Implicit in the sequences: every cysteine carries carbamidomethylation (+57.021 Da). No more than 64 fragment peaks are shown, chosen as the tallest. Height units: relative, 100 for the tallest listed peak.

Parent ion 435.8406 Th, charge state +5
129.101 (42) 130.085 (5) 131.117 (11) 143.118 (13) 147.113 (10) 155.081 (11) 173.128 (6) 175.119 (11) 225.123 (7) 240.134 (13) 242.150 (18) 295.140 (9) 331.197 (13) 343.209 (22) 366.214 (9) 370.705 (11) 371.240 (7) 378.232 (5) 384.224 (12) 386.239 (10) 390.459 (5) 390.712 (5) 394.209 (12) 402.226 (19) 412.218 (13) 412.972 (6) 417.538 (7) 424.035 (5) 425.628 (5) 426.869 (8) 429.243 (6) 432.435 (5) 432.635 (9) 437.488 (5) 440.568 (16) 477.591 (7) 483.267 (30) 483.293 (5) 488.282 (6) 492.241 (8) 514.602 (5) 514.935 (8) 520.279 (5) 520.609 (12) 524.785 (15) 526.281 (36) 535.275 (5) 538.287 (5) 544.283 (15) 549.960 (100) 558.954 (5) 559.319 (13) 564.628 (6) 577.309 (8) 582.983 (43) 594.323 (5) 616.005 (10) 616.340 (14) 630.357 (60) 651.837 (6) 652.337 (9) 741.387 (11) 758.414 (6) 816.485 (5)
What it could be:
  [Carbamyl]-KGTVVAEKDRPHEGTRPVR - 0.99
Modifications: carbamylation on the N-terminus; Share of listed intensity explained: 45%; Species: Homo sapiens; Neutral mass: 2174.167 Da; Residues the ladder does not order: K1-T3, P11-E13, G14-R16, P17-V18
Assigned peaks:
- 175.119: y1
- 343.209: y6++
- 371.240: y3
- 402.226: y10+++
- 412.218: b4-NH3
- 429.243: b4
- 432.435: p-NH3^5
- 432.635: p-NH3^5 13C
- 440.568: y11+++
- 483.267: y12+++
- 524.785: y9++
- 526.281: y13+++
- 549.960: y14+++
- 582.983: y15+++
- 594.323: y10-NH3++
- 616.005: y16+++
- 616.340: y16+++ 13C
- 651.837: y11-NH3++
- 652.337: y11-NH3++ 13C

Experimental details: Biological source: Homo sapiens. Conditions of this sample: clinical group: histologically normal; time: adult; material: natural killer cells; extract: basic reversed-phase peptide fractionation; method: basic reversed-phase fractionation, LTQ Orbitrap Elite; fraction: 16. Protein digestion was performed with trypsin. The method of fragmentation was HCD.